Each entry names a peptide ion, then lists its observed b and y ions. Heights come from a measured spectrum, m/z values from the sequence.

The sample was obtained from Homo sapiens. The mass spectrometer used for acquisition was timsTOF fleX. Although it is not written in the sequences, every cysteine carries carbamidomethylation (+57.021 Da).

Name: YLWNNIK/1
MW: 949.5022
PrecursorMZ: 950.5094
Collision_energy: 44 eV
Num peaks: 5
374.240 52 y3
577.277 100 b4
674.362 39 y5
691.320 50 b5
804.404 49 b6

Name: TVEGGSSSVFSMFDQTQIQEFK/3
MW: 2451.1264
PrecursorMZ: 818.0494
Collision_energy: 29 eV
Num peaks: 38
294.181 23 y2
330.166 16 b3
387.187 9 b4
423.224 69 y3
444.209 23 b5
447.240 24 y7++
511.269 26 y8++
531.241 36 b6
551.282 100 y4
568.783 64 y9++
618.273 23 b7
642.317 52 y10++
664.366 71 y5
705.305 18 b8
707.837 26 y11++
751.353 32 y12++
792.425 89 y6
804.373 48 b9
824.887 21 y13++
874.422 27 y14++
893.473 59 y7
917.938 49 y15++
951.442 56 b10
961.454 11 y16++
1004.970 14 y17++
1021.531 38 y8
1033.480 27 y18++
1038.474 20 b11
1061.991 31 y19++
1126.512 34 y20++
1136.558 22 y9
1169.514 28 b12
1283.627 6 y10
1316.583 10 b13
1414.667 14 y11
1431.610 4 b14
1501.699 22 y12
1660.716 16 b16

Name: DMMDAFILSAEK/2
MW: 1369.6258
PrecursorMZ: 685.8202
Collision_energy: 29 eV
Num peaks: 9
378.115 100 b3
547.309 42 y5
564.179 90 b5
660.393 78 y6
711.248 88 b6
807.461 98 y7
878.498 13 y8
993.525 34 y9
1124.566 67 y10

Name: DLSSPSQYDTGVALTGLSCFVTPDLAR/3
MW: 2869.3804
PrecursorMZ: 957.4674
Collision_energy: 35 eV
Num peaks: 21
229.118 100 b2
359.240 63 y3
403.182 71 b4
474.267 33 y4
539.771 76 y9++
571.320 68 y5
587.267 66 b6
668.340 55 y12++
672.367 100 y6
715.326 63 b7
771.436 23 y7
775.406 85 y14++
918.504 50 y8
993.416 46 b9
1078.535 66 y9
1078.538 9 y20++
1151.485 38 b11
1165.567 30 y10
1250.554 25 b12
1321.591 28 b13
1335.673 50 y12

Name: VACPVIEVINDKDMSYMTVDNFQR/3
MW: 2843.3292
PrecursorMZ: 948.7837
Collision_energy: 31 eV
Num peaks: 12
331.143 59 b3
679.316 86 y5
769.391 82 b7
778.384 71 y6
792.892 100 b14++
879.432 62 y7
1033.983 79 b18++
1083.518 83 b19++
1103.001 70 y18++
1159.543 80 y19++
1257.604 89 y21++
1337.619 51 y22++

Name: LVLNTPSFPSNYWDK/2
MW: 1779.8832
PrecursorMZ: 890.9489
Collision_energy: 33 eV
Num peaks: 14
440.287 48 b4
448.219 55 y3
541.334 100 b5
611.282 39 y4
638.387 65 b6
725.419 17 b7
872.488 33 b8
909.410 69 y7
969.540 68 b9
1143.510 18 y9
1240.563 94 y10
1341.611 49 y11
1455.654 28 y12
1568.738 51 y13

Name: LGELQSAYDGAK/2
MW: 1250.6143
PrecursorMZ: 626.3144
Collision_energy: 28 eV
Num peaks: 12
275.171 42 y3
300.155 60 b3
390.198 67 y4
413.239 74 b4
553.262 21 y5
624.299 43 y6
628.330 40 b6
711.331 24 y7
839.389 100 y8
952.473 60 y9
1081.516 8 y10
1138.537 44 y11